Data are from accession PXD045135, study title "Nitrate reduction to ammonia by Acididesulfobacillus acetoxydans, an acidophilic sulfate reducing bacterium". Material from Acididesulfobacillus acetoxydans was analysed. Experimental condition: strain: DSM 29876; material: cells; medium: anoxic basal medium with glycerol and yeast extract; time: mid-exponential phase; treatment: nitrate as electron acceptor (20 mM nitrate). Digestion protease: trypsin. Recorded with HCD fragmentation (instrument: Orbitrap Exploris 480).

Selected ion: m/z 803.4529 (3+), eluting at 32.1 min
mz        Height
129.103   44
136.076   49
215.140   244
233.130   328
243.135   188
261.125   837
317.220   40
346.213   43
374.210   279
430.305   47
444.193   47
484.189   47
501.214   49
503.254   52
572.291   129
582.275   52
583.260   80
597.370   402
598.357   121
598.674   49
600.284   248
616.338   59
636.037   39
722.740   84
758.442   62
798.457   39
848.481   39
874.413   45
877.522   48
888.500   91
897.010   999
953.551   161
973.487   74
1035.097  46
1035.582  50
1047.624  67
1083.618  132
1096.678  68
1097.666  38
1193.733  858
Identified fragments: y17^2 (897.010), y11 (1193.733), internal PY (261.125), y11^2 (597.370), internal PY-CO (233.130), internal PYI (374.210), internal PTMNGV (600.284), a2 (215.140), b2 (243.135), y18^2 (953.551), y20^2 (1083.618), y17-NH3^2 (888.500), y20^3 (722.740), y10 (1096.678), y7 (758.442), b5 (616.338), b4 (503.254), internal PTMNG (501.214), imm Y (136.076), internal PTMN (444.193), y4 (430.305), y1-H2O (129.103), y3 (317.220), y16^2 (848.481)
Ranked matches:
  LEPYIPTMNGVPPLKAQEIGLK, fairly confident
Modified residues: none
Elemental formula: C111H182N26O31S
Protein: 2Fe-2S ferredoxin-type iron-sulfur binding domain protein (DEACI_1302, A0A8S0WPD4)
Location: 319-340
Organism: Acididesulfobacillus acetoxydans
Residues whose order the peaks leave open: L1-E2, P3-Y4, T7-V11, P13-K15, A16-E18, G20-K22